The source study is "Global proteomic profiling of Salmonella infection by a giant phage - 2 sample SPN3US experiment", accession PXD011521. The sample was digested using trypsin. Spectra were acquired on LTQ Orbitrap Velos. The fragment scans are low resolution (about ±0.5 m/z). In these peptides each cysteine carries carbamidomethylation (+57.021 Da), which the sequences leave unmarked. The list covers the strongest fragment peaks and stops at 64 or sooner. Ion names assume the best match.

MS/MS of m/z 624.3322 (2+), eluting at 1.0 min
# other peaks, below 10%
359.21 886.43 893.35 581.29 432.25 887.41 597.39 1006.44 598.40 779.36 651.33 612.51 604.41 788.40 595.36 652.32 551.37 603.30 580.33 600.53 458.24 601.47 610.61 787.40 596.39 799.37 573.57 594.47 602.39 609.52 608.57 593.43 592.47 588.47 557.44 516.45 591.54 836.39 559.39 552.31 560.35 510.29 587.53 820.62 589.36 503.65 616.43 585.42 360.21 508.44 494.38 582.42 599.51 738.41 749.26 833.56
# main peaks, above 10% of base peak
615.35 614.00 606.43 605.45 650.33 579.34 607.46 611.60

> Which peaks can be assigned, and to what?
432.25: y4
579.34: y5
650.33: y6
779.36: y7
893.35: y8
1006.44: y9
581.29: b5-NH3
799.37: b7-NH3
615.35: parent-H2O 2+
582.42: b5-NH3 M+1

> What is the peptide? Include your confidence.
QLLNEAFGEVK (0.99)

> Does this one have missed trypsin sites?
There are none.

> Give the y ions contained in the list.
y4, y5, y6, y7, y8 and y9.